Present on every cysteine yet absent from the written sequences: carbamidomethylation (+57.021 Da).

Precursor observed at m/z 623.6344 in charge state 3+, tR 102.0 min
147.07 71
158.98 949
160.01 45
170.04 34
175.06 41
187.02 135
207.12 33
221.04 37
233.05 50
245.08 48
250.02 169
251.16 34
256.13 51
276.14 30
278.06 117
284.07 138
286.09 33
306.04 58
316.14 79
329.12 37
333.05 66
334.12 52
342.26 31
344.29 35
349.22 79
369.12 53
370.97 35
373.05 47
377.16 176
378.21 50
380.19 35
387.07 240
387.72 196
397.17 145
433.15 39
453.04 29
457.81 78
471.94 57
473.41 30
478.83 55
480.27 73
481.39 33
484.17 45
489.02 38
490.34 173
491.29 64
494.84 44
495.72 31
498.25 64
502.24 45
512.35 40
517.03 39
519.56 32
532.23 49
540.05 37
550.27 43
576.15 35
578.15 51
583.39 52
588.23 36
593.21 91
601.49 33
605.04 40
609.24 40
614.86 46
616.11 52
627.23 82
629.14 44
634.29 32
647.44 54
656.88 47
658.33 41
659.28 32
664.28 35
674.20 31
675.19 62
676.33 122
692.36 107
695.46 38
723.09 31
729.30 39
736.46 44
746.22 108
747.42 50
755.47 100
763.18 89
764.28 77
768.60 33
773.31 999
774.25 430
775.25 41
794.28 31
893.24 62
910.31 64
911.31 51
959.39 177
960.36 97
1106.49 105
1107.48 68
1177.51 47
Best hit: NYAEDVAFWPWLTEK
Match confidence: 99%
Other possibilities: none in contention
PTMs: none | Calculated monoisotopic mass: 1867.8781 Da | Precursor error: +1.7 ppm | Matched intensity: 54% | Bond coverage: 12 of 14 | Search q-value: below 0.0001
Ions assigned: 147.07 y1, 158.98 immonium W, 250.02 a2, 276.14 y2, 278.06 b2, 349.22 b3, 377.16 y3, 378.21 y3 isotope, 387.07 y6^2+, 490.34 y4, 491.29 y4 isotope, 593.21 b5, 676.33 y5, 692.36 b6, 755.47 y6-18, 763.18 b7, 773.31 y6, 774.25 y6 isotope, 910.31 b8, 959.39 y7, 960.36 y7 isotope, 1106.49 y8, 1107.48 y8 isotope, 1177.51 y9

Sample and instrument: Taxon: Filifactor alocis. Sample details: material: cells; medium: fastidious anaerobe agar; time: 3 days; extract: tryptic digest (PreOmics iST). Protease for the digest: trypsin. The peptide ions were fragmented by HCD; the mass spectrometer was Orbitrap Fusion. MS2 resolution: low (0.5 m/z tolerance).